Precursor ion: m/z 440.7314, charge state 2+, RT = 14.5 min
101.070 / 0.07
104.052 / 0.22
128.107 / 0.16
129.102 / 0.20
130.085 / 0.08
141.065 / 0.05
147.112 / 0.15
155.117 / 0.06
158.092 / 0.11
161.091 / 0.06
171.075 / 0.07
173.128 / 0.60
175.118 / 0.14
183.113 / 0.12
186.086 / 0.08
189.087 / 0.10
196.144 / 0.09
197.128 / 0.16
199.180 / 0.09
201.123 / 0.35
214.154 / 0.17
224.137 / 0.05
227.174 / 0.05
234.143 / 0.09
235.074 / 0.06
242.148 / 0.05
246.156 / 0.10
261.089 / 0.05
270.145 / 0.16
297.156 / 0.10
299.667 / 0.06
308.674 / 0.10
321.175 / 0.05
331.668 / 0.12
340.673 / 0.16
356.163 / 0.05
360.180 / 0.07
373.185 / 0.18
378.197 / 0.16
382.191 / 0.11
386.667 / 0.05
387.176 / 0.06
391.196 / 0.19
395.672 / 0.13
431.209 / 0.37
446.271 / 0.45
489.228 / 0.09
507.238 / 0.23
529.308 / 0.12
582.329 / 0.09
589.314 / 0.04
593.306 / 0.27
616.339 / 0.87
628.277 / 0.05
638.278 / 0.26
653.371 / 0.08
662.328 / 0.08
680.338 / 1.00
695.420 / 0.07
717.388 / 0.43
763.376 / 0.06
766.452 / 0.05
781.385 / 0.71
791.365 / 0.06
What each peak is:
104.052: immonium M
158.092: y1-NH3
161.091: int(TS-CO)
171.075: int(TS-H2O)
173.128: a2
175.118: y1
183.113: b2-H2O
189.087: int(TS)
201.123: b2
235.074: int(SM(ox))
246.156: y2
270.145: b3-H2O
297.156: y5++
308.674: y6-CH4SO++
331.668: y6-H2O++
340.673: y6++
382.191: y7-H2O++
391.196: y7++
446.271: y4
529.308: y5-CH4SO
593.306: y5
616.339: y6-CH4SO
662.328: y6-H2O
680.338: y6
717.388: y7-CH4SO
763.376: y7-H2O
781.385: y7
Suggested sequence: VTSM(ox)SLAR
Confidence: high, 99%
Competing matches: none
Mods: oxidation on M4 | Mass error: -0.2 ppm | Cleavages seen: 6 of 7 | Source protein: Putative phospholipase B-like 2 (PLBD2, Q8NHP8) | Residues: 535-542 | Protein's organism: Homo sapiens | Measured neutral mass: 879.448 Da
Probable second peptide in the scan: QLMEGSSK, charge 2, m/z 440.21; its peaks: y1 147.112, y2 234.143, b2 242.148, y3 321.175, y4 378.197, y5 507.238, y6 638.278

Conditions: Species of origin: Homo sapiens. Protease: trypsin. Ion dissociation was performed by HCD.